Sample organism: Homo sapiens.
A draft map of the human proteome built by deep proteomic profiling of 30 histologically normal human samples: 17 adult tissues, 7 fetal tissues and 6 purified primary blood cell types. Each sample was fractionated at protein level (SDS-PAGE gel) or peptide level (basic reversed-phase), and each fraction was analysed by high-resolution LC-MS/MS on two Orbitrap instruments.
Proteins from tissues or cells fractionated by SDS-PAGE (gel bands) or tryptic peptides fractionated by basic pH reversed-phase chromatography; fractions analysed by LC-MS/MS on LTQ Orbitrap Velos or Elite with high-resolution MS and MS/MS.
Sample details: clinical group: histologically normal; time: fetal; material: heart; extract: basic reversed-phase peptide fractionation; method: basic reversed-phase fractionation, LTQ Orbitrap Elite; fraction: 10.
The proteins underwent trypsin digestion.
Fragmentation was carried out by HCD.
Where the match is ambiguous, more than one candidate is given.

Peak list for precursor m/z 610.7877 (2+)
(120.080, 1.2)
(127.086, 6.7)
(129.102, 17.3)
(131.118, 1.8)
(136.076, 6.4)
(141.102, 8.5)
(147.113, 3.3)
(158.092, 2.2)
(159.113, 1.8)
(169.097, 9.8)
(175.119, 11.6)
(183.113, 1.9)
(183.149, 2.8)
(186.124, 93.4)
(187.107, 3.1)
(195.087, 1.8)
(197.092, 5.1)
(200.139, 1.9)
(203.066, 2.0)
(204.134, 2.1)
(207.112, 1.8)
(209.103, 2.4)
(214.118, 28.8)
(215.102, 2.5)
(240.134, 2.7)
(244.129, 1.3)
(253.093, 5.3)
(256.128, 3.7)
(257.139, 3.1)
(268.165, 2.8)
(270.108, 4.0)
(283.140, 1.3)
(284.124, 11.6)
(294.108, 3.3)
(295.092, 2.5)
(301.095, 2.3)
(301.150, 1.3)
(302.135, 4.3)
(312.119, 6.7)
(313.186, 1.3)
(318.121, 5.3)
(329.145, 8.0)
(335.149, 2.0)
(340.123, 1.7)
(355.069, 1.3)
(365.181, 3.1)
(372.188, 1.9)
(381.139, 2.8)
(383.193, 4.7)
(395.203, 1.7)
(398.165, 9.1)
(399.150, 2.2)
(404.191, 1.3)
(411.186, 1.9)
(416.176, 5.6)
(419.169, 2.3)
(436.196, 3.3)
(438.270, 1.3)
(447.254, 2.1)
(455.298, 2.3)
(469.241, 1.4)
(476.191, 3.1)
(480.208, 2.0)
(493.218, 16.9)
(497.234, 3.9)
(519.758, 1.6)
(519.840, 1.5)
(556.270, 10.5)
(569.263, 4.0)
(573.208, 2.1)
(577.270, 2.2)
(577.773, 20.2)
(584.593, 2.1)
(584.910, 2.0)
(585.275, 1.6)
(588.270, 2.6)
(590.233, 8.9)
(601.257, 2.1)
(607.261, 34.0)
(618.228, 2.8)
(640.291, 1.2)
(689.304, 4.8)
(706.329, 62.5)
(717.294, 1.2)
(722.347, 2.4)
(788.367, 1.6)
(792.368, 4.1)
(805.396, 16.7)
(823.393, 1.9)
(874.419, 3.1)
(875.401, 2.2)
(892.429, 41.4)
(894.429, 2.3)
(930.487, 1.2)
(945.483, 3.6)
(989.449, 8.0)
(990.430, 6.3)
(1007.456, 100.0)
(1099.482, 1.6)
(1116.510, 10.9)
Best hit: NVDSVVNGTC(cam)R (prob. 99%)
Modifications: carbamidomethylation on C10
Monoisotopic mass: 1219.5615 Da
Precursor mass error: -0.6 ppm
Source protein: Titin (TTN, Q8WZ42)
Order not fixed by the main ion series: N1-V2
Assignments: 158.09 [y1-NH3], 159.11 [int. SV-CO], 169.10 [int. SV-H2O], 175.12 [y1], 186.12 [a2], 187.11 [int. SV], 197.09 [b2-NH3], 203.07 [int. DS], 214.12 [b2], 215.10 [int. VD], 284.12 [int. VDS-H2O], 301.15 [a3], 302.14 [int. VDS], 312.12 [b3-NH3], 313.19 [int. VVN], 318.12 [y2-NH3], 329.15 [b3], 335.15 [y2], 372.19 [int. VNGT], 398.17 [b4-H2O], 399.15 [b4-NH3], 416.18 [b4], 419.17 [y3-NH3], 436.20 [y3], 476.19 [y4-NH3], 493.22 [y4], 497.23 [b5-H2O], 590.23 [y5-NH3], 607.26 [y5], 689.30 [y6-NH3], 706.33 [y6], 788.37 [y7-NH3], 805.40 [y7], 874.42 [y8-H2O], 875.40 [y8-NH3], 892.43 [y8], 989.45 [y9-H2O], 990.43 [y9-NH3], 1007.46 [y9]